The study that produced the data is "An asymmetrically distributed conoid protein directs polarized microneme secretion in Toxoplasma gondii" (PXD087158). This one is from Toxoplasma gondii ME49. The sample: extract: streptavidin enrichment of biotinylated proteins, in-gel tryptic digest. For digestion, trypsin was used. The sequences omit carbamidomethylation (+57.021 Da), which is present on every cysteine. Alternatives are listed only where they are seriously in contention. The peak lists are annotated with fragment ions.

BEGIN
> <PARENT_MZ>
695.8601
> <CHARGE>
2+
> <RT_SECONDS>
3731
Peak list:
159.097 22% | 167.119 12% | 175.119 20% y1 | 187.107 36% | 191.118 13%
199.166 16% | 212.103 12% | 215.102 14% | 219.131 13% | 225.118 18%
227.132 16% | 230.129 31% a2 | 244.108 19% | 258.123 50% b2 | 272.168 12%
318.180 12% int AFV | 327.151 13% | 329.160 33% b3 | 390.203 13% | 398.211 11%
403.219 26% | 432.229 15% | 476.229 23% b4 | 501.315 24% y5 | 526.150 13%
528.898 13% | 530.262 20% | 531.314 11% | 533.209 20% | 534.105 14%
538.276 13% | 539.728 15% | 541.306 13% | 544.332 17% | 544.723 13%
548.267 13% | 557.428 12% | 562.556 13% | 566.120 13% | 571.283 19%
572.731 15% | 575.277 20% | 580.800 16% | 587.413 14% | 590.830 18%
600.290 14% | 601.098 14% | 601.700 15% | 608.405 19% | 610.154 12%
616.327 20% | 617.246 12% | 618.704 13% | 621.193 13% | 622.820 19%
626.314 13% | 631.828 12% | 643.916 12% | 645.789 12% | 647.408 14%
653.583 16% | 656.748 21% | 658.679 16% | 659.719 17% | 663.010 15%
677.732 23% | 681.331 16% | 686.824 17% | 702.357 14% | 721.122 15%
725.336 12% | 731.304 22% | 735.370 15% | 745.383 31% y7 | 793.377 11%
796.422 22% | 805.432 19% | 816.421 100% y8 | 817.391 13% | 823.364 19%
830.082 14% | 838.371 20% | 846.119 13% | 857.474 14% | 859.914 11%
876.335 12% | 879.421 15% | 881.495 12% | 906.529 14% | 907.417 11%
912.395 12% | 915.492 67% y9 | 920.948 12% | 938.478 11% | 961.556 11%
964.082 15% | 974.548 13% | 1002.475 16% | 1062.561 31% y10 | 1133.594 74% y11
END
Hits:
1. AWAFVAEDAALAR (0.99)
Modifications: none
Theoretical neutral mass: 1389.7041 Da
Precursor error: +1.1 ppm
Intensity explained: 27%
Backbone bonds with an ion: 7 of 12
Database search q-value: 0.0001
Protein: Uncharacterized protein (TGME49_217480, A0A125YJJ2)
Location: 243-255
Protein's organism: Toxoplasma gondii
Neutral mass: 1389.706 Da
Residues the ladder does not order: A1-W2, E7-D8, A9-A12